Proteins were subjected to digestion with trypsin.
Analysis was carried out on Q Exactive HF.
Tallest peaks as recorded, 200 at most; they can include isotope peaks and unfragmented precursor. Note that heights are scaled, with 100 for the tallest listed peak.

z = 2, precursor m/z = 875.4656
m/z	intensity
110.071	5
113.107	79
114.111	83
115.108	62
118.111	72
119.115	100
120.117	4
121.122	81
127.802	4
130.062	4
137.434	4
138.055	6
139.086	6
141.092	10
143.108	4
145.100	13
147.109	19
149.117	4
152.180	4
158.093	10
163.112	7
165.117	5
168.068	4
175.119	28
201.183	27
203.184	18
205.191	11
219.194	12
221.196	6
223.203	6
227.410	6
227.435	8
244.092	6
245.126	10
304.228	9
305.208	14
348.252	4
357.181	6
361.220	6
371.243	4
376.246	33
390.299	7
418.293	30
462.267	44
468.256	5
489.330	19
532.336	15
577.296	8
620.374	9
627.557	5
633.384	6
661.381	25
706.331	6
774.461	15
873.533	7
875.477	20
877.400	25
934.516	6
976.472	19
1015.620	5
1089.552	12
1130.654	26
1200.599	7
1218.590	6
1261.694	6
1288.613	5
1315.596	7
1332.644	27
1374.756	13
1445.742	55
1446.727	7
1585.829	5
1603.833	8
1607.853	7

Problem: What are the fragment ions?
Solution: 175.12 (y1), 361.22 (y3), 462.27 (y4), 577.30 (y5), 706.33 (y6), 877.40 (y8), 976.47 (y9), 1089.55 (y10), 1218.59 (y11), 1332.64 (y12), 418.29 (b1), 532.34 (b2), 661.38 (b3), 774.46 (b4), 873.53 (b5), 158.09 (y1-NH3), 245.13 (y2-NH3), 1200.60 (y11-H2O), 1315.60 (y12-NH3), 390.30 (a1), 633.38 (a3), 244.09 (int. NE), 113.11 (reporter ion), 114.11 (reporter ion), 115.11 (reporter ion), 118.11 (reporter ion), 119.12 (reporter ion), 120.12 (reporter ion), 121.12 (reporter ion)

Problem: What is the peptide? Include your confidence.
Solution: [iTRAQ8plex]-LNEIVGNEDTVSR - 0.99

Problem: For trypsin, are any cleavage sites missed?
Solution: Zero.

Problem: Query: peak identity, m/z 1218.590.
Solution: m/z 1218.590 is y11: the last 11 residues (EIVGNEDTVSR), charge 1+.

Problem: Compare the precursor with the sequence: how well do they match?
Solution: Compared with the calculated m/z (875.4678), the error amounts to -2.6 ppm.

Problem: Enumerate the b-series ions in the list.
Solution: b1, b2, b3, b4 and b5.